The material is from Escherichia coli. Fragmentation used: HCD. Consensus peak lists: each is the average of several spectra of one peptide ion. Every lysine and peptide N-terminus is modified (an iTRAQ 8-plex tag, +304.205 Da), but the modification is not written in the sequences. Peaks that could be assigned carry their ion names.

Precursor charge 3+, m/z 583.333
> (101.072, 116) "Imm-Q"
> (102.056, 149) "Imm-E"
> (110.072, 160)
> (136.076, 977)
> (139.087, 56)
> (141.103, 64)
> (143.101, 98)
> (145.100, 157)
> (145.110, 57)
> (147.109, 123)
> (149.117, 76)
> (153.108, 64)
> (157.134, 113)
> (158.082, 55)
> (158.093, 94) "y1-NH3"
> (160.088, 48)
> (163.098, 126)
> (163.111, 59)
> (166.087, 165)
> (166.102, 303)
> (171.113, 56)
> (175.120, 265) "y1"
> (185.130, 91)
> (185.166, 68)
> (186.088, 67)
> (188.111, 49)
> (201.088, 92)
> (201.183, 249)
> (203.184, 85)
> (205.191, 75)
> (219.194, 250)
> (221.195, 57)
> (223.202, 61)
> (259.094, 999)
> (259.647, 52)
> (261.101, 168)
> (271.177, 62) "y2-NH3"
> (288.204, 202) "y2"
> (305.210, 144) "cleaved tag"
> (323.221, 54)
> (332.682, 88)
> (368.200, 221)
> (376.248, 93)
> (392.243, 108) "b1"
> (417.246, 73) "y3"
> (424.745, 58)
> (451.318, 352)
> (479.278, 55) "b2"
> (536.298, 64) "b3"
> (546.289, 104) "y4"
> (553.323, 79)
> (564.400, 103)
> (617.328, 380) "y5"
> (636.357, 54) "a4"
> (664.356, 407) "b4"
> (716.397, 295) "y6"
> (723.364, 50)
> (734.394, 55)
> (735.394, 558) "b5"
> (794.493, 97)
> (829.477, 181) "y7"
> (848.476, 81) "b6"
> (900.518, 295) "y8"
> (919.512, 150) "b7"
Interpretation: SSGQAIALVAEELR
Certainty: 99%
Modified residues: only the fixed ones
Chemical formula: C68[13C]7H130N21[15N]O25
Explained intensity: 38%
Source protein: UPF0181 protein YoaH (yoaH, P67338)
Organism: Escherichia coli
Order not shown by the fragments: none